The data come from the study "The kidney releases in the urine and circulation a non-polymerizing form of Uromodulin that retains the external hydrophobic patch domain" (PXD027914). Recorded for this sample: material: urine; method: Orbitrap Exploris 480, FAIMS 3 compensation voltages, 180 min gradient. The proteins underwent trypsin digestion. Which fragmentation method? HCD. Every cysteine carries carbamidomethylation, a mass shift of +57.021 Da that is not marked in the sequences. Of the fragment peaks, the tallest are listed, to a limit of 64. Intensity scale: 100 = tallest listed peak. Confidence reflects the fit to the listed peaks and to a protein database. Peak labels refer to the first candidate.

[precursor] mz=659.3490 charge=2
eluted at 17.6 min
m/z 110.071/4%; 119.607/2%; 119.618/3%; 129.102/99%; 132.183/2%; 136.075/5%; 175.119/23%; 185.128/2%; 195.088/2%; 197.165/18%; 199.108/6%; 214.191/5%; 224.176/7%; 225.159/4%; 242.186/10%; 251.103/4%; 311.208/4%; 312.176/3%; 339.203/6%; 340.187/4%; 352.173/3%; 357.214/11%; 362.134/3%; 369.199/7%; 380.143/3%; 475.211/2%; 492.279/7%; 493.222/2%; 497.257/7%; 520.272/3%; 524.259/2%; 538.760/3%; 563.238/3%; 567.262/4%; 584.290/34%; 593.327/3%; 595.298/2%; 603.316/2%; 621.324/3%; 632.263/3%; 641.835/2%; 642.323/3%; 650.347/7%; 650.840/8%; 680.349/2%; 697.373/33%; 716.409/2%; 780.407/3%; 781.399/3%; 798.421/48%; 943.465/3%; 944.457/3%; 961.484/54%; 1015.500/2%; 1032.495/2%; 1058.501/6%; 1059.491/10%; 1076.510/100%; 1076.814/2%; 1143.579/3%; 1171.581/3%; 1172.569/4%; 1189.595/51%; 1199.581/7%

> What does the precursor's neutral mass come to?
Evaluating 2 × (m/z − 1.00728) gives 1316.683 Da.

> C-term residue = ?
R, arginine.

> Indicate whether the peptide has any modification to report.
Modified: yes (deamidation on N3).

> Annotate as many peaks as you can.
{"y1": 175.119, "y2": 312.176, "y3": 369.199, "y4": 497.257, "y5": 584.290, "y6": 697.373, "y7": 798.421, "y8": 961.484, "y9": 1076.510, "y9 2+": 538.760, "y10": 1189.595, "y10 2+": 595.298, "b2": 242.186, "b3": 357.214, "b4": 520.272, "b5": 621.324, "b10": 1143.579, "y3-NH3": 352.173, "y5-NH3": 567.262, "y6-NH3": 680.349, "y7-H2O": 780.407, "y7-NH3": 781.399, "y8-H2O": 943.465, "y8-NH3": 944.457, "y9-H2O": 1058.501, "y9-NH3": 1059.491, "y10-H2O": 1171.581, "y10-NH3": 1172.569, "b2-H2O": 224.176, "b2-NH3": 225.159, "b3-H2O": 339.203, "b3-NH3": 340.187, "b5-H2O": 603.316, "a2": 214.191, "a4": 492.279, "a5": 593.327, "precursor-H2O 2+": 650.347, "precursor-NH3 2+": 650.840, "int GH": 195.088, "int N(deam)YT-H2O": 362.134, "int N(deam)YT": 380.143, "immonium H": 110.071, "immonium Y": 136.075}

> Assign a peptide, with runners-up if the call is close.
KLN(deam)YTLSQGHR
Est. probability: 0.99

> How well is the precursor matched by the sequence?
The calculated m/z equals 659.3491; accordingly, the error equals -0.2 ppm.

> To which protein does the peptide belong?
Aminopeptidase N (ANPEP, P15144), residues 126 to 136.